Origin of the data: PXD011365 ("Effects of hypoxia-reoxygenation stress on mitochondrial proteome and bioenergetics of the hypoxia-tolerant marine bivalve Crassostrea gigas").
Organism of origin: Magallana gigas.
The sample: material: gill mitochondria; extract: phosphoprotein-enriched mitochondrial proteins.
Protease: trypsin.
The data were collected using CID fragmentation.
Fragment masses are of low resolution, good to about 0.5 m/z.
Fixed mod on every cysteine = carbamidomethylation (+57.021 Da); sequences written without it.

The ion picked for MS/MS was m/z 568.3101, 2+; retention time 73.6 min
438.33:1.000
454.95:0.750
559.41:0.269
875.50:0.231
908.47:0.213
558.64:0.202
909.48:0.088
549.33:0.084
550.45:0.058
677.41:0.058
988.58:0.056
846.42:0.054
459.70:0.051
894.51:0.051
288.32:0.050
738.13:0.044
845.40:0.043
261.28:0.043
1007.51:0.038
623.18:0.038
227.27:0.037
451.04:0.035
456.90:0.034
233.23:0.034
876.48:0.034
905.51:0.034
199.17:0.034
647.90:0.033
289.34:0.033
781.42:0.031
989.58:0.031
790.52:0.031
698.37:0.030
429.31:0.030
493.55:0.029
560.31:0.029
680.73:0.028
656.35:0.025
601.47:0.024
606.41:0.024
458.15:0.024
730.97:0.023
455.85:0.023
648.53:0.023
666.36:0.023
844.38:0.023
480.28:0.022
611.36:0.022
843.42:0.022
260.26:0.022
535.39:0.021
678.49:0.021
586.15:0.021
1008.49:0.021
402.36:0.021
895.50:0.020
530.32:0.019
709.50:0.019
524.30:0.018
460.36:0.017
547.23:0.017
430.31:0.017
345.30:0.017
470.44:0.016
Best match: LFPTAAPSGFK
Reliability: probable
Next best: -
PTMs: none
Monoisotopic mass: 1134.6073 Da
Error: -1.5 ppm
Backbone bonds with an ion: 5 of 10
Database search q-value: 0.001
Fragment annotation: 233.23: a2; 261.28: b2; 438.33: y4; 530.32: b5; 535.39: y5; 559.41: precursor-H2O²⁺; 601.47: b6; 606.41: y6; 677.41: y7; 678.49: y7 isotope; 698.37: b7; 875.50: y9; 876.48: y9 isotope